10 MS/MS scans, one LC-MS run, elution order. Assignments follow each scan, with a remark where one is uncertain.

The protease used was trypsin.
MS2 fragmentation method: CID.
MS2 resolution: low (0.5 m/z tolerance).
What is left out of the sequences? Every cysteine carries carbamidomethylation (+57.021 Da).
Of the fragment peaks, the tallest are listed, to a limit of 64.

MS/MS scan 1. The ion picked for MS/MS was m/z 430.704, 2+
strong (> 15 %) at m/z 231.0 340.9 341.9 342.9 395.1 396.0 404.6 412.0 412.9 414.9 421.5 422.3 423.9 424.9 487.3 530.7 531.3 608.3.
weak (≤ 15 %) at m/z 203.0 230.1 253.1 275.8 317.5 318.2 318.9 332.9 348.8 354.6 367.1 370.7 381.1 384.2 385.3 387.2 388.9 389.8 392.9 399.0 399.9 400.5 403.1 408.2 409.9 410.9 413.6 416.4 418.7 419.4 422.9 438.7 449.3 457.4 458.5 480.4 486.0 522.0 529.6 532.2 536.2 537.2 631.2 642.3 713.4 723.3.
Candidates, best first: {"HDAAFSGR": 0.70, "anything else": 0.30}
Annotation: 395.1 b4; 421.5 parent-H2O²⁺; 608.3 y6; 396.0 b4 M+1; 253.1 b2; 723.3 y7; 537.2 y5

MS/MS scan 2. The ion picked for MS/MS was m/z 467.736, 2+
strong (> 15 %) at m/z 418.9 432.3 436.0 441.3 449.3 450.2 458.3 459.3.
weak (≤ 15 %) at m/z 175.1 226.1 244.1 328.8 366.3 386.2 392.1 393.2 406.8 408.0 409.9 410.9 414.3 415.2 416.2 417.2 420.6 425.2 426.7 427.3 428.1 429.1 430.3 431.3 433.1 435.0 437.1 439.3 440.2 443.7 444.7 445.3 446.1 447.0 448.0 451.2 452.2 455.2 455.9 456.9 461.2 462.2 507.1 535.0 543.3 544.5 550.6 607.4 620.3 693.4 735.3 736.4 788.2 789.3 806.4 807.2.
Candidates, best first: {"KADIDMNK": 0.85, "anything else": 0.15}
PTMs: none; Bond coverage: 4 of 7; Order taken from the database: I4-D5, M6-K8
Annotation: 458.3 parent-H2O²⁺; 806.4 y7; 392.1 y3; 735.3 y6; 543.3 b5; 807.2 y7 M+1; 620.3 y5; 736.4 y6 M+1; 244.1 y2-NH3; 789.3 y7-NH3

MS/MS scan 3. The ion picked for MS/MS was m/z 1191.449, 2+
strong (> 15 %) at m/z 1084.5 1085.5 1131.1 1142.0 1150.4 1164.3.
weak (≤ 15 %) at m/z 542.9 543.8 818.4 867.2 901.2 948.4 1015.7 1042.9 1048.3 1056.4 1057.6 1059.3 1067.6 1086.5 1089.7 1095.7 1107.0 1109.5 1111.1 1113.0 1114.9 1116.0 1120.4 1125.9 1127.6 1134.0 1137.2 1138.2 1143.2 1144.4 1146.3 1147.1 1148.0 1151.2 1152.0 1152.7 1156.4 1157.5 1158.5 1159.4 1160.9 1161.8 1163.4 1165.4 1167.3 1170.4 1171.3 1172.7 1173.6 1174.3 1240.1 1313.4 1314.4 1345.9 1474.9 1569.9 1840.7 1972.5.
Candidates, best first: no confident match

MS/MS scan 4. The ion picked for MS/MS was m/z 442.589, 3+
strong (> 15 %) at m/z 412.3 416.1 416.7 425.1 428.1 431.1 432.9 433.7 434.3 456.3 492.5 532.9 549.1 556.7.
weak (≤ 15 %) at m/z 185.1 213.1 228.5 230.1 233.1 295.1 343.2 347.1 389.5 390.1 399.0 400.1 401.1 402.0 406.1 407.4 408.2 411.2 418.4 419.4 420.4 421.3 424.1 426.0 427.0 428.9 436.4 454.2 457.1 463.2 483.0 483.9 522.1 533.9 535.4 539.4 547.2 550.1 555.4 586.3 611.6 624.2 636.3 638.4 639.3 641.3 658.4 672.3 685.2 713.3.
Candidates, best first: not identified

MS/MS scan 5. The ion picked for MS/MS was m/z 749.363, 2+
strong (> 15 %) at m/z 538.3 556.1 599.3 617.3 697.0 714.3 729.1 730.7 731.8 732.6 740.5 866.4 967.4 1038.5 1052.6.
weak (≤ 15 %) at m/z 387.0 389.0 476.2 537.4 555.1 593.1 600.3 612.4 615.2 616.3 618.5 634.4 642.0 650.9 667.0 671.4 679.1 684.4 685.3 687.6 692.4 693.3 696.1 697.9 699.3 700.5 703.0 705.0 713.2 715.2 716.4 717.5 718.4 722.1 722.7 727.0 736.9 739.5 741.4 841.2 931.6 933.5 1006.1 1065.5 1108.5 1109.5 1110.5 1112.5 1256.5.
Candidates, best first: {"QIAFATSSSESDVR": 0.98}
PTMs: none; Bond coverage: 7 of 13; Order taken from the database: Q1-I2, A3-F4, S9-E10, D12-R14
Annotation: 740.5 parent-H2O²⁺; 967.4 y9; 1038.5 y10; 866.4 y8; 1109.5 b11; 1256.5 y12; 476.2 y4; 389.0 y3; 692.4 y6; 615.2 b6-NH3

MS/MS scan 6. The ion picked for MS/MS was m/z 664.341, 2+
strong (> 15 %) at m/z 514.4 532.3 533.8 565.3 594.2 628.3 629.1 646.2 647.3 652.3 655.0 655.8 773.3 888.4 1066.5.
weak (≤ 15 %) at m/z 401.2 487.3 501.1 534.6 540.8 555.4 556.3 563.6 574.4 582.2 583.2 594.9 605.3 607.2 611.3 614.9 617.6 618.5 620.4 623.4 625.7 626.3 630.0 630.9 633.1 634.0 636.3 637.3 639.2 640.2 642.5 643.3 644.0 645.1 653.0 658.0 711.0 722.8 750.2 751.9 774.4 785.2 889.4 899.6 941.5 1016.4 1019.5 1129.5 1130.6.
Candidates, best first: {"VVIQDPADEVDK": 0.95}
PTMs: none; Bond coverage: 8 of 11; Order taken from the database: D8-V10, D11-K12
Annotation: 655.0 parent-H2O²⁺; 565.3 y10²⁺; 888.4 y8; 773.3 y7; 1066.5 b10; 652.3 b6; 1016.4 y9; 555.4 b5; 1129.5 y10; 614.9 y11²⁺; 889.4 y8 M+1; 1130.6 y10 M+1; 774.4 y7 M+1; 605.3 y5

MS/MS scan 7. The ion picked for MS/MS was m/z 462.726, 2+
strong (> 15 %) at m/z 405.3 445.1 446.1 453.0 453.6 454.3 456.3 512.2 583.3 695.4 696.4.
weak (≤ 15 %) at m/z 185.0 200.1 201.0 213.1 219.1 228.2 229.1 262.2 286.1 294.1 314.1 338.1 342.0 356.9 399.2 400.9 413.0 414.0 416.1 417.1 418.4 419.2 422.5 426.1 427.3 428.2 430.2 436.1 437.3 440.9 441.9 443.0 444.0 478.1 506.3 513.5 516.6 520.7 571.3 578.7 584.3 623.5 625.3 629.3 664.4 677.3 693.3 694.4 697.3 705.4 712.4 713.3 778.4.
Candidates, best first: {"DPEAAFFK": 0.95}
PTMs: none; Bond coverage: 6 of 7; Order taken from the database: A5-F6
Annotation: 583.3 y5; 453.6 parent-H2O²⁺; 405.3 y7²⁺; 512.2 y4; 712.4 y6; 694.4 y6-H2O; 413.0 b4; 342.0 b3; 213.1 b2; 185.0 a2; 713.3 y6 M+1; 584.3 y5 M+1; 314.1 a3; 294.1 y2; 778.4 b7

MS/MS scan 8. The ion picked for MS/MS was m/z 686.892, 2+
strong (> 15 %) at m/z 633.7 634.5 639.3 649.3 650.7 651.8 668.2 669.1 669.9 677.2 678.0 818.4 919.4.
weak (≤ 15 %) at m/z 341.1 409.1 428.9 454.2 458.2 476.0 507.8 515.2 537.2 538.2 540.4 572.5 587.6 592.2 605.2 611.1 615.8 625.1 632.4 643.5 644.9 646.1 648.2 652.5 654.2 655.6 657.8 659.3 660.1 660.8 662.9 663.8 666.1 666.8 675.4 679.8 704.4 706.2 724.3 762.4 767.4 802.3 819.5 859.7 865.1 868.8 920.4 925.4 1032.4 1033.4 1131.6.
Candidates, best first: {"QLVLTNTSLVER": 0.60, "anything else": 0.40}
Annotation: 678.0 parent-H2O²⁺; 919.4 y8; 818.4 y7; 1032.4 y9; 1131.6 y10; 819.5 y7 M+1; 1033.4 y9 M+1; 454.2 b4; 537.2 b5-H2O; 704.4 y6; 920.4 y8 M+1; 341.1 b3

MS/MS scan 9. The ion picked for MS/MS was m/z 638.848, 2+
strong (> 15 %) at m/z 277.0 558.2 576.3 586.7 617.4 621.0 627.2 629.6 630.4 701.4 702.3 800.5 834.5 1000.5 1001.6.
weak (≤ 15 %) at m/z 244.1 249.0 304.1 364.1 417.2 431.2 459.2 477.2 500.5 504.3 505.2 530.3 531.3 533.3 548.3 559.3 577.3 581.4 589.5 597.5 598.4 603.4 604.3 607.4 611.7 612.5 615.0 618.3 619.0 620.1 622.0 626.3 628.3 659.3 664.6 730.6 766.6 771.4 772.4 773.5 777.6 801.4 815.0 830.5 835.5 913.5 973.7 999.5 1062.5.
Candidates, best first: unknown

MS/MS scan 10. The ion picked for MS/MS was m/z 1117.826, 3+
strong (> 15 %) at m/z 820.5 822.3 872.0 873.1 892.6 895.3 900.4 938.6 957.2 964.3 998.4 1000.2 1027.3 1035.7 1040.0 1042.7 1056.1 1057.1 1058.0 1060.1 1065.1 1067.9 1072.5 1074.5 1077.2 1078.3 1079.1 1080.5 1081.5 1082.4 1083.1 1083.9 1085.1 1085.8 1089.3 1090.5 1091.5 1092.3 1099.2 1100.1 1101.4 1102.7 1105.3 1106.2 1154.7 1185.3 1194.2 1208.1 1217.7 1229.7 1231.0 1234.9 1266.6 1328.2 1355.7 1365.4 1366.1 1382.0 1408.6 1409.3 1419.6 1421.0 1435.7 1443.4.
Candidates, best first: unknown